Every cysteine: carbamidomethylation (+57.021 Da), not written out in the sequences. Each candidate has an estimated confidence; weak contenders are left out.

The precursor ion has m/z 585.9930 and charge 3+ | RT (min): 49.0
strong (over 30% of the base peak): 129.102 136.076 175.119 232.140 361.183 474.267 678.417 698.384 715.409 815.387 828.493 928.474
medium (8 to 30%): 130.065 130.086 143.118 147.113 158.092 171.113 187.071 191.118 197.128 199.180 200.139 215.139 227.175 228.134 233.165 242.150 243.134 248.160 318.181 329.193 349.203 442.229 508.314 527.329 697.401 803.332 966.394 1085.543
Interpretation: IKGNTGEN[Deamidated]LLQLLEGR 0.60 / IKGN[Deamidated]TGENLLQLLEGR 0.30
Source protein: Small ribosomal subunit protein uS4 (rpsD, B6EPU8)
Position in protein: 82-97
Observed mass: 1754.957 Da
Interpreted peaks (first sequence):
m/z 158.09: y1-NH3
m/z 175.12: y1
m/z 187.07: internal GE
m/z 199.18: internal LL-CO
m/z 215.14: internal LE-CO
m/z 227.18: internal LL
m/z 232.14: y2
m/z 242.15: internal LQ
m/z 243.13: internal LE
m/z 349.20: y6-H2O^2
m/z 361.18: y3
m/z 474.27: y4
m/z 697.40: y6-H2O
m/z 715.41: y6
m/z 815.39: b8
m/z 828.49: y7
m/z 928.47: b9

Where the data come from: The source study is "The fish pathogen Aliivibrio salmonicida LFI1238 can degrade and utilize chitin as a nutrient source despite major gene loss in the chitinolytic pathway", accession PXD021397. Taxonomy: Aliivibrio salmonicida LFI1238. Experimental condition: strain: LFI1238; medium: minimal medium with 1% beta-chitin as sole carbon source; time: mid-exponential phase. The proteins were cleaved with trypsin. Tandem mass spectra were obtained on Q Exactive by means of HCD fragmentation.